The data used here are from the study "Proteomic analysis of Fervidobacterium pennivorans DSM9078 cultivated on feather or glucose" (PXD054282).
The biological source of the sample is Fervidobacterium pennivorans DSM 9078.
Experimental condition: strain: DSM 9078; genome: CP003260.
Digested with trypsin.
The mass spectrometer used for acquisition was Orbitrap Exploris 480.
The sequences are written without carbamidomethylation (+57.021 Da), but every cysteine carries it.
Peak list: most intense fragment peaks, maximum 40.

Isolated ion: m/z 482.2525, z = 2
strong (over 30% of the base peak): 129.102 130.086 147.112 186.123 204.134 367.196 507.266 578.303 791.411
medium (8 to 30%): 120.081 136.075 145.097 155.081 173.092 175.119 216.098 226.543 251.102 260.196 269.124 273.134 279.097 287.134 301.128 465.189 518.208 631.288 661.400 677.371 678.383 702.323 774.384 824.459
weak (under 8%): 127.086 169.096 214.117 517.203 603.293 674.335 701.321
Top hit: ATNVAANFR
Probability: 99%
PTMs: none; Elemental formula: C41H66N14O13; Share of listed intensity explained: 31%; Bonds covered: 5 of 8; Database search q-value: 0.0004; Protein's organism: Fervidobacterium pennivorans; Measured neutral mass: 962.490 Da; Stretches of unproven order: A1-T2, A6-F8
Assigned peaks:
y1+ +R: 175.12
y4+ +ANF: 507.27
y5+ +A: 578.30
y6+ +V: 677.37
y7+ +N: 791.41
b2+ +AT: 173.09
b3+ +N: 287.13
y7-NH3+: 774.38
b2-H2O+: 155.08
b3-H2O+: 269.12
a2+: 145.10
imm F: 120.08